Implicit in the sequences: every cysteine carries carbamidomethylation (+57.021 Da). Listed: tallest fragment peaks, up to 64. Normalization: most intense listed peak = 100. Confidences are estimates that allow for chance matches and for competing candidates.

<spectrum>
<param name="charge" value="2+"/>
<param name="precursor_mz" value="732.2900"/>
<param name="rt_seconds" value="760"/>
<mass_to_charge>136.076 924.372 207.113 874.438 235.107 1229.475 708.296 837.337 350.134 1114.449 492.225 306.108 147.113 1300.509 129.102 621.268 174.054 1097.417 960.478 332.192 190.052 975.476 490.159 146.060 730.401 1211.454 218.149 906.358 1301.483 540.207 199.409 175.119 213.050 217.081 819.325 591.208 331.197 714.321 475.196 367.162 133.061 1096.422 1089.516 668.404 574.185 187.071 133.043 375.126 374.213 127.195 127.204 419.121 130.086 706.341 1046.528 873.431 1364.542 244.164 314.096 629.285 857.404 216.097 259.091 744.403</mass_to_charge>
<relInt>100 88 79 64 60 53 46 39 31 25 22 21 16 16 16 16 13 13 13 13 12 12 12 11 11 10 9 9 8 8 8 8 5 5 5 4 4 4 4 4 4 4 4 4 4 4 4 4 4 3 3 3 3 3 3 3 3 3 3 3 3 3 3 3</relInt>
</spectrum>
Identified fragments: y1 (147.113); y2 (218.149); y3 (332.192); y4 (492.225); y5 (621.268); y6 (708.296); y7 (837.337); y8 (924.372); y9 (1114.449); y10 (1229.475); y11 (1300.509); b2 (235.107); b3 (350.134); b4 (540.207); y1-H2O (129.102); y1-NH3 (130.086); y4-NH3 (475.196); y7-H2O (819.325); y8-H2O (906.358); y9-NH3 (1097.417); y10-H2O (1211.454); a2 (207.113); int AD (187.071); int SE (217.081); int DW(kyn) (306.108); imm C(cam) (133.043); imm Y (136.076)
Best match: YADW(kyn)SESECNAK
Estimated confidence: 90%
Elemental formula: C60H86N16O25S
Error: -1.1 ppm
Share of listed intensity explained: 73%
Cleavages seen: 11 of 11
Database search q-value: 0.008
Stretches of unproven order: none

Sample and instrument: For digestion, trypsin was used. Ion dissociation was performed by HCD.